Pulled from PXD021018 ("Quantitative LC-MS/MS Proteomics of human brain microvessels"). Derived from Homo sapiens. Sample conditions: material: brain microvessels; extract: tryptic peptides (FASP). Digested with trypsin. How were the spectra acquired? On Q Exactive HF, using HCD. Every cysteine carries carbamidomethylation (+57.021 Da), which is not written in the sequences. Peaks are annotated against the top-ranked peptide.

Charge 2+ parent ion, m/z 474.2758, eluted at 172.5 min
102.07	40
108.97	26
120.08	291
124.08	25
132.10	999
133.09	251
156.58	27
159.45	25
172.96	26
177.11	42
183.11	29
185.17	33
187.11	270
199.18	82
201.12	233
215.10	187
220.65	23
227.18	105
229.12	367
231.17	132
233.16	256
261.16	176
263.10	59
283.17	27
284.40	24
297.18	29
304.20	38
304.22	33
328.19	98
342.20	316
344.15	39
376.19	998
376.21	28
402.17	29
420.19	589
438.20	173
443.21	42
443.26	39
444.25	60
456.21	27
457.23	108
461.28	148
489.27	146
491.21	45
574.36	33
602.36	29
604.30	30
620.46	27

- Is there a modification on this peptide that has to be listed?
  None.

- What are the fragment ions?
  132.10 is y1 | 231.17 is y2 | 261.16 is b2 | 376.19 is b3 | 489.27 is b4 | 602.36 is b5 | 328.19 is y3-H2O | 233.16 is a2 | 461.28 is a4 | 574.36 is a5 | 187.11 is internal DV-CO | 199.18 is internal LL-CO | 201.12 is internal DL-CO | 215.10 is internal DV | 227.18 is internal LL | 229.12 is internal DL | 263.10 is internal FD | 342.20 is internal DLL | 457.23 is internal DLLD | 120.08 is immonium F

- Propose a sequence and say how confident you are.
  LFDLLDVL [0.99]